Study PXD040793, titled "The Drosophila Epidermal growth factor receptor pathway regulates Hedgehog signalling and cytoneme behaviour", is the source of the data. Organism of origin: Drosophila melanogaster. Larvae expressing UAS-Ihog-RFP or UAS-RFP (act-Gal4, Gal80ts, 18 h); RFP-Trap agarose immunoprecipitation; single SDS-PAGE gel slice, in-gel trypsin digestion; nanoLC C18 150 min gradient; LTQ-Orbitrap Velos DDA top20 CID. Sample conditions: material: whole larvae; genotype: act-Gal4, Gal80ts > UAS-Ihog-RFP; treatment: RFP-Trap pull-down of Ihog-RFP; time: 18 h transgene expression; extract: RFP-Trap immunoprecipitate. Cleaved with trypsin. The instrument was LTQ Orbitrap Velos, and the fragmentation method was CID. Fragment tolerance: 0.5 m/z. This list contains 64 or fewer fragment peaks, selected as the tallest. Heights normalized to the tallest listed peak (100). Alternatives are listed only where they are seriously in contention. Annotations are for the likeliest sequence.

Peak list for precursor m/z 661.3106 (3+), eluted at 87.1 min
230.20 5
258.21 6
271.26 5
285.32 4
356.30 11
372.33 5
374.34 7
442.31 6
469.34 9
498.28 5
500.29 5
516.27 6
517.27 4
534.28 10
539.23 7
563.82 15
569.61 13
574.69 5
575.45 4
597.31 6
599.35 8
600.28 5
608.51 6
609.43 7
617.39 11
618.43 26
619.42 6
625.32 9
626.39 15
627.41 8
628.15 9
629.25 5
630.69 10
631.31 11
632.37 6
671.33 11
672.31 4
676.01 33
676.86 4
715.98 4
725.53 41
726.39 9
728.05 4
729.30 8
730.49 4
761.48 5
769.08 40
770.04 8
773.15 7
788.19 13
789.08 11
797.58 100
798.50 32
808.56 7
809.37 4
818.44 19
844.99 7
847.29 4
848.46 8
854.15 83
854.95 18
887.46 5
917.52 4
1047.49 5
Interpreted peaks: y(15)++ = 797.58; y(16)++ = 854.15; y(13)++ = 725.53; y(14)++ = 769.08; y(12)++ = 676.01; y(11)++ = 618.43; y(7) = 818.44; y(6) = 671.33; y(5) = 534.28; b(7)-H2O = 729.30; y(9)++ = 539.23; b(9)-H2O = 887.46; b(10)-H2O = 1047.49; b(7)-H2O iso1 = 730.49; y(6) iso1 = 672.31; y(8) = 917.52
Likeliest peptide: QFLGSVDSAC[+57.0215]VFHNASSR
P(correct): 99%
Modified residues: carbamidomethylation on C10
Precursor mass error: -0.6 ppm
Intensity explained: 51%
Bonds covered: 11 of 17
Organism: Drosophila melanogaster
Measured neutral mass: 1980.910 Da